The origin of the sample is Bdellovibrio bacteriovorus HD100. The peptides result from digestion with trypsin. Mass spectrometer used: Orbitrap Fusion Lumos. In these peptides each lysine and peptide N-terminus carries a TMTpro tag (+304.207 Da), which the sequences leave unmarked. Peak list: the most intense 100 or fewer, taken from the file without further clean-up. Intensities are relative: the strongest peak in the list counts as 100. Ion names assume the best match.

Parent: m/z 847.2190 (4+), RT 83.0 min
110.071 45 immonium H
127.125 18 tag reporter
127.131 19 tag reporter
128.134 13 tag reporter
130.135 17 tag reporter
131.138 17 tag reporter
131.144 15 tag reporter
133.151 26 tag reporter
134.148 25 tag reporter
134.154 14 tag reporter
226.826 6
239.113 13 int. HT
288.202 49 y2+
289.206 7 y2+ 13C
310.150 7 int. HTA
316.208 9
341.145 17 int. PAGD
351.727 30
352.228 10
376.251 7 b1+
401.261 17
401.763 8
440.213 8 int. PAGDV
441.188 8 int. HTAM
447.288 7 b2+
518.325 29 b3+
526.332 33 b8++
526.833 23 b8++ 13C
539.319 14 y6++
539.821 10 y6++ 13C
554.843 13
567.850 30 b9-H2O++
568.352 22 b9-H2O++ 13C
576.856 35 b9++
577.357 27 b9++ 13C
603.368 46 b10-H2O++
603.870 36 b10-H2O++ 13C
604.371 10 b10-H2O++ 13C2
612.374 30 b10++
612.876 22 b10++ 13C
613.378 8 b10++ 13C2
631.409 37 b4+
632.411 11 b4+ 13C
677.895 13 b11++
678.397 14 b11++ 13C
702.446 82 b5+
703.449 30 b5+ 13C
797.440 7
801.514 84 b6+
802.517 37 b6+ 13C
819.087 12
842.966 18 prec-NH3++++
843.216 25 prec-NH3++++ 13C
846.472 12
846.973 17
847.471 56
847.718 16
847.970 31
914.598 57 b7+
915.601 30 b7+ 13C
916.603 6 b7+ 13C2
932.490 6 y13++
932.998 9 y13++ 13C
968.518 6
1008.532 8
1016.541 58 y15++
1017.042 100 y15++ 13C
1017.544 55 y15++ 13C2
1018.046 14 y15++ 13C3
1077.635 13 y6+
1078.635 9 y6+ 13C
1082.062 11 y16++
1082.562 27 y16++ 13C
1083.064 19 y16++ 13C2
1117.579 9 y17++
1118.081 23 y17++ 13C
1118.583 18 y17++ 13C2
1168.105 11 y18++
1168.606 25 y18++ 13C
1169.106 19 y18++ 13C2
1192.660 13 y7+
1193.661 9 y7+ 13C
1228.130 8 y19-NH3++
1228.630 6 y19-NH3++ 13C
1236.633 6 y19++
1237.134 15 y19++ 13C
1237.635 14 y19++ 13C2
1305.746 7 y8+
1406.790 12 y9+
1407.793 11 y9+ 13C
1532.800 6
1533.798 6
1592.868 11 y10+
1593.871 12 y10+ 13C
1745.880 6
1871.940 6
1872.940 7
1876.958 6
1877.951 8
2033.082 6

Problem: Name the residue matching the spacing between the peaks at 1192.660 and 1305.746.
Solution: For a gap of 113.086, the match is leucine or isoleucine (L/I), with residue mass 113.084.

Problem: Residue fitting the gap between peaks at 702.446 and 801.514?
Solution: Measured gap 99.068 versus residue mass 99.068: a match to valine (V).

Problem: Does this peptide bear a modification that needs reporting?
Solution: No modification to report.

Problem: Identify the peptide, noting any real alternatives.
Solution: AAAIAVIHTAMPAGDVWTIDQNKDLR, probability 0.99

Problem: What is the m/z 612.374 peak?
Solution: Peak at m/z 612.374, assigned b10++: the first 10 residues (AAAIAVIHTA), charge 2+.

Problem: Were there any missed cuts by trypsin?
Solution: Yes, 1; the enzyme did not cut after K23.

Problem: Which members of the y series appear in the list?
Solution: y2, y6, y7, y8, y9, y10, y13, y15, y16, y17, y18 and y19.

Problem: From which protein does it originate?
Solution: Fimbrial protein pilA (pilA, Q6MNG6), residues 158 to 183.